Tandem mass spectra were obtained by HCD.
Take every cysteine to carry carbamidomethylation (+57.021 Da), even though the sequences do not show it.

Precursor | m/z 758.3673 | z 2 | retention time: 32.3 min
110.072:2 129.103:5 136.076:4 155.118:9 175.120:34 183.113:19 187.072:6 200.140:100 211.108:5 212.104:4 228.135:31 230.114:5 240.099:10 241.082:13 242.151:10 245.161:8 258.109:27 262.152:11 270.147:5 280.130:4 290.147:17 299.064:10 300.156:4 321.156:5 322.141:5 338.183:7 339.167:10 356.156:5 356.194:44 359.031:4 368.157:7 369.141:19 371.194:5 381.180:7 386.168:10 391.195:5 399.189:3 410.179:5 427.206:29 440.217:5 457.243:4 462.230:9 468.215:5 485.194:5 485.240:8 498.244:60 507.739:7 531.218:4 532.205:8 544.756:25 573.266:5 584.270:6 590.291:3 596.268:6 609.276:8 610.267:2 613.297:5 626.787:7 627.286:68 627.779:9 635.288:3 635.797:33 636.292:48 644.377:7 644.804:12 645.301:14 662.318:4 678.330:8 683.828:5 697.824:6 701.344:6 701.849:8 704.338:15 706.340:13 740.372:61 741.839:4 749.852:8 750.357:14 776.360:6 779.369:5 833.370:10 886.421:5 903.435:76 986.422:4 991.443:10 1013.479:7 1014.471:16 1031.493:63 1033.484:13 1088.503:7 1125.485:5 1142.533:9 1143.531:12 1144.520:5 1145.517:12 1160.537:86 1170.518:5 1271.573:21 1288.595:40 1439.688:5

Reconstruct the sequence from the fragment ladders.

Taking the precursor at m/z 758.3673 with its charge of 2+, we get a neutral mass of 1514.720 Da.

The y ladder begins at 19.018 (water plus a proton) and is read from the C-terminus:
y1 175.120: +156.102 = R
y2 290.147: +115.027 = D
y3 427.206: +137.059 = H
y4 498.244: +71.038 = A
y5 627.286: +129.042 = E
y6 740.372: +113.086 = L/I
y7 903.435: +163.063 = Y
y8 1031.493: +128.058 = Q
y9 1160.537: +129.044 = E
y10 1288.595: +128.058 = Q
Gap from the last y ion to MH+: 227.13 = a gap that fits A + R, or L/I + N, or Q + V (order open)

We read the b series from the N-terminus, starting from a proton (1.007):
b2 228.135: +227.128 = a gap that fits A + R, or L/I + N, or Q + V (order open)
b3 356.194: +128.059 = Q
b4 485.240: +129.046 = E
b5 613.297: +128.057 = Q
b6 776.360: +163.063 = Y

Together the steps give (227.128 Da)QEQYLEAHDR, with each open stretch written as its mass. L = Leu or Ile.

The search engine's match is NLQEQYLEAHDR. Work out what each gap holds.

- NL: calculated 227.127, observed 227.128
Whole peptide: calculated 1514.711 Da, measured 1514.720.

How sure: almost certain
Peaks accounted for: 200.140 a2, 1160.537 y9, 903.435 y7, 627.286 y5, 1031.493 y8, 740.372 y6, 498.244 y4, 636.292 y10-NH3++, 356.194 b3, 1288.595 y10, 175.120 y1, 635.797 y10-H2O++, 228.135 b2, 427.206 y3, 258.109 int QE, 1271.573 y10-NH3, 290.147 y2, 1014.471 y8-NH3, 645.301 y10++ iso1, 750.357 prec-NH3++ iso1, 644.804 y10++, 1143.531 y9-H2O iso1, 242.151 int LQ, 339.167 b3-NH3, 386.168 int QEQ, 240.099 int QE-H2O, 1142.533 y9-H2O, 485.240 b4, 609.276 y5-H2O, 749.852 prec-NH3++, 701.849 y11++ iso1, 1013.479 y8-H2O, 507.739 y8-NH3++, 368.157 int QEQ-H2O, 338.183 b3-H2O, 701.344 y11++, 596.268 b5-NH3, 776.360 b6, 230.114 int QE-CO, 468.215 b4-NH3, 613.297 b5, 410.179 y3-NH3, 371.194 int LQE, 211.108 b2-NH3, 457.243 a4, 136.076 imm Y, 110.072 imm H